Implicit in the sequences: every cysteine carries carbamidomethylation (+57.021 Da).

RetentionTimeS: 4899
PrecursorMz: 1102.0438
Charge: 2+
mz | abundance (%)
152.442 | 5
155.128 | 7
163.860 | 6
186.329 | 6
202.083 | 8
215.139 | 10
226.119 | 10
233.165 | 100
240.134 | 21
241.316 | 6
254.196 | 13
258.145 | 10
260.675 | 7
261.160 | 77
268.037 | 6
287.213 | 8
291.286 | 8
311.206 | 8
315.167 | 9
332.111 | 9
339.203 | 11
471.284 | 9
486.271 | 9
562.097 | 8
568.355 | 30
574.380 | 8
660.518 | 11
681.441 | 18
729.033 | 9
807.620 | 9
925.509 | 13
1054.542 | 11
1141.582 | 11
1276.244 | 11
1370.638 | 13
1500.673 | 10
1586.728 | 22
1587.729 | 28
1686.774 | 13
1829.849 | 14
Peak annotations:
233.17  a2
261.16  b2
568.36  y5
1587.73  y14 13C
1586.73  y14
240.13  internal IGS-H2O
681.44  y6
1829.85  y17
254.20  y2
925.51  y8
1141.58  y10
1054.54  y9
258.15  internal IGS
315.17  internal ISN
332.11  internal SED
202.08  internal NS
155.13  y1
Candidate peptides:
#1 FIIGSVSEDNSEDEISNLVK(+8) 99%
Modified residues: a heavy SILAC label on K20
Error: -2.4 ppm
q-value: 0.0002
Order not fixed by the main ion series: F1-I2, G4-V6, S7-N10, D13-E14, S16-L18

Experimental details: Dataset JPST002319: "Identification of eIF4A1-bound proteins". Taxonomy: Homo sapiens. SILAC labelling (light naive, heavy SBP-eIF4A1); streptavidin pulldown from lysates; pulldowns pooled; LC-MS/MS on Q Exactive. The sample: strain: HEK293; material: cells; extract: streptavidin pulldown; silac mix: light naive cells vs heavy SBP-tagged eIF4A1-expressing cells. Digestion: trypsin. Source instrument: Q Exactive.